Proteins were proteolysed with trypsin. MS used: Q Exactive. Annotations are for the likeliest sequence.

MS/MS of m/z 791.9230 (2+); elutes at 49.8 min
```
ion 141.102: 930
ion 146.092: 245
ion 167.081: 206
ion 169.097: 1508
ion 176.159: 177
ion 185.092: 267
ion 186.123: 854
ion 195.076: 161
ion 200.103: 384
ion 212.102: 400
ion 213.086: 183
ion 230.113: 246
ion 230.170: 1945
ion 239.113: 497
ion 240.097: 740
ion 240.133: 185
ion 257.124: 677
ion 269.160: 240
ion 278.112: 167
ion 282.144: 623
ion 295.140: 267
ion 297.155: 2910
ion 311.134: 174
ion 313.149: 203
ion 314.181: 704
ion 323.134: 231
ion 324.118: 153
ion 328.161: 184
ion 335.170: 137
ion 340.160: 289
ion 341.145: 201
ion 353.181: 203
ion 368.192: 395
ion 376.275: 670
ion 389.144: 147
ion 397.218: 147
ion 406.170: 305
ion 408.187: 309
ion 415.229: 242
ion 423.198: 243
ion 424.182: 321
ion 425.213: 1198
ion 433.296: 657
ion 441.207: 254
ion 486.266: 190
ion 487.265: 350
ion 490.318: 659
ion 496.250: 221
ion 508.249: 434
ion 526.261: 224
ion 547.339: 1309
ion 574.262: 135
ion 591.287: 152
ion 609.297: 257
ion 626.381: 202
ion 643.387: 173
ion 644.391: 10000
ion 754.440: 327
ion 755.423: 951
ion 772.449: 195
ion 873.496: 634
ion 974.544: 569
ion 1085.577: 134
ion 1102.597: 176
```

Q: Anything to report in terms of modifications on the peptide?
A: Yes, the peptide carries acetylation on the N-terminus and a TMT 6/10/11-plex tag on K14.

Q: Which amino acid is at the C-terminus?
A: K = lysine.

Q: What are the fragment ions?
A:
y1 +K(tmt) 376.275
y2 +G 433.296
y3 +G 490.318
y4 +G 547.339
y5 +P 644.391
y6 +Q 772.449
y7 +T 873.496
y8 +T 974.544
y9 +Q 1102.597
b2 +(ac)-AA 185.092
b3 +P 282.144
b4 +A 353.181
b6 +QQ 609.297
y6-NH3 755.423
y9-NH3 1085.577
b2-H2O 167.081
b4-H2O 335.170
b6-H2O 591.287
int(AP-CO) 141.102
int(AP) 169.097
int(AQ) 200.103
int(PGG) 212.102
int(QT) 230.113
int(APA) 240.133
int(QQ) 257.124
int(PAQ) 297.155
int(AQQ) 328.161
int(QPGG) 340.160
int(APAQ) 368.192
int(PAQQ) 425.213
int(PAQQT) 526.261
intact tag 230.170

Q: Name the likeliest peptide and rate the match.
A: (ac)-AAPAQQTTQPGGGK(tmt), 99%

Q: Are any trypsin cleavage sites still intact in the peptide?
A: No site was missed.

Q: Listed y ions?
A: y1, y2, y3, y4, y5, y6, y7, y8 and y9.

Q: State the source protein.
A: THUMP domain-containing protein 1 (THUMPD1, Q9NXG2), residues 2 to 15.

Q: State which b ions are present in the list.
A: b2, b3, b4 and b6.